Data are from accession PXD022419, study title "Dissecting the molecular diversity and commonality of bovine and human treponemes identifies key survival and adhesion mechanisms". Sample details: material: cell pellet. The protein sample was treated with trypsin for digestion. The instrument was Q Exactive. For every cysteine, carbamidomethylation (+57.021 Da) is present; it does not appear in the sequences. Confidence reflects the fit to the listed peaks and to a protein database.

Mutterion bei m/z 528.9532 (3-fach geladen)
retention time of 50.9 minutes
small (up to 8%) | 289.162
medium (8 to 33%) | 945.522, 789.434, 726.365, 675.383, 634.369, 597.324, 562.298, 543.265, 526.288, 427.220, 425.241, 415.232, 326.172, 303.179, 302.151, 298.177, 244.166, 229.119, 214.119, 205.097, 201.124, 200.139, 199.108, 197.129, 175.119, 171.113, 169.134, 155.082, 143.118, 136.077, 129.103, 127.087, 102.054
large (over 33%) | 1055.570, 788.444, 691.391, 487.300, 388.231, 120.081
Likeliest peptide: TPVEVAEAPGFVVNR
How sure: high, 99%
PTMs: none | Molecular formula: C71H113N19O22 | Calculated monoisotopic mass: 1583.8308 Da | Bond coverage: 13 of 14 | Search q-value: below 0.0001 | Measured neutral mass: 1583.838 Da
Marked peaks: 175.119: y_1; 289.162: y_2; 388.231: y_3; 487.300: y_4; 634.369: y_5; 691.391: y_6; 788.444: y_7; 199.108: b_2; 298.177: b_3; 427.220: b_4; 526.288: b_5; 597.324: b_6; 726.365: b_7; 171.113: a_2; 127.087: internal PG-CO; 155.082: internal PG; 169.134: internal PV-CO; 197.129: internal PV; 201.124: internal VE-CO; 205.097: internal GF; 214.119: internal VN; 229.119: internal VE; 302.151: internal PGF; 326.172: internal PVE; 425.241: internal PVEV; 102.054: immonium E; 120.081: immonium F
Likely co-fragmented peptide: LGVNIFGNPK/2 at m/z 529.81, with 244.166: y_2; 415.232: y_4; 562.298: y_5; 675.383: y_6; 945.522: y_9